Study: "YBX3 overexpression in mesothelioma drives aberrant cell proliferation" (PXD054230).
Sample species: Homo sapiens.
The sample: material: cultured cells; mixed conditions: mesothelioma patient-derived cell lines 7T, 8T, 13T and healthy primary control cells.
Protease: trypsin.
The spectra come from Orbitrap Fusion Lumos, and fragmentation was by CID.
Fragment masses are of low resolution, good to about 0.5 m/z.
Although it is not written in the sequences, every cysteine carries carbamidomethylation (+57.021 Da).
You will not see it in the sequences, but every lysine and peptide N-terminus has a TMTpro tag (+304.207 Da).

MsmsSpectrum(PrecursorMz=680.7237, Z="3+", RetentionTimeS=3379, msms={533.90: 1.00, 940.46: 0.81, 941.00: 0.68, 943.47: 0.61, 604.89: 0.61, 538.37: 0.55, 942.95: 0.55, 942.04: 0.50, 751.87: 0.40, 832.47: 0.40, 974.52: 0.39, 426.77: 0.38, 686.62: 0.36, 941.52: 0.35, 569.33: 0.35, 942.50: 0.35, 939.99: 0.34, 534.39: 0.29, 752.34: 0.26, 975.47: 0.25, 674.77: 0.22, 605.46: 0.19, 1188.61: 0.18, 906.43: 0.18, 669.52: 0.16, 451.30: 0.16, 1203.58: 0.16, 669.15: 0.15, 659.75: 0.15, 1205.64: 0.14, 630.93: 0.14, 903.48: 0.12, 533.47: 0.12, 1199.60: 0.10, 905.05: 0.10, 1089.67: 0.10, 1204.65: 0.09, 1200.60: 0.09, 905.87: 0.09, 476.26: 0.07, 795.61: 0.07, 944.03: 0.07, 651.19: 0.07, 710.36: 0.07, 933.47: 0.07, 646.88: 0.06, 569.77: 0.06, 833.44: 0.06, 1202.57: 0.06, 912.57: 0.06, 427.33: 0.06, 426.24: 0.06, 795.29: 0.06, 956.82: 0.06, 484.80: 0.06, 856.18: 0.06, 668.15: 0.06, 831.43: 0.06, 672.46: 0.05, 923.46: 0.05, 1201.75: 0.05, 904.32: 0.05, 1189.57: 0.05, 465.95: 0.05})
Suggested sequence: KDVDAAYMSK
Estimated probability: 99%
Close rivals: none
Molecular formula: C72[13C]21H153N15[15N]6O26S | Calculated monoisotopic mass: 2039.1543 Da | Mass error: -2.5 ppm | Share of listed intensity explained: 44% | Bond coverage: 8 of 9 | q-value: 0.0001 | Source protein: Keratin, type II cytoskeletal 7 (KRT7, P08729) | Measured neutral mass: 2039.149 Da | Order not fixed by the main ion series: K1-D2
Fragment assignments: 451.30 y1, 538.37 y2, 669.52 y3, 832.47 y4, 903.48 y5, 974.52 y6, 1089.67 y7, 1188.61 y8, 426.77 b2^2, 476.26 b3^2, 533.90 b4^2, 569.33 b5^2, 604.89 b6^2, 686.62 b7^2, 751.87 b8^2, 795.61 b9^2, 674.77 p-18^3, 833.44 y4 isotope, 904.32 y5 isotope, 975.47 y6 isotope, 1189.57 y8 isotope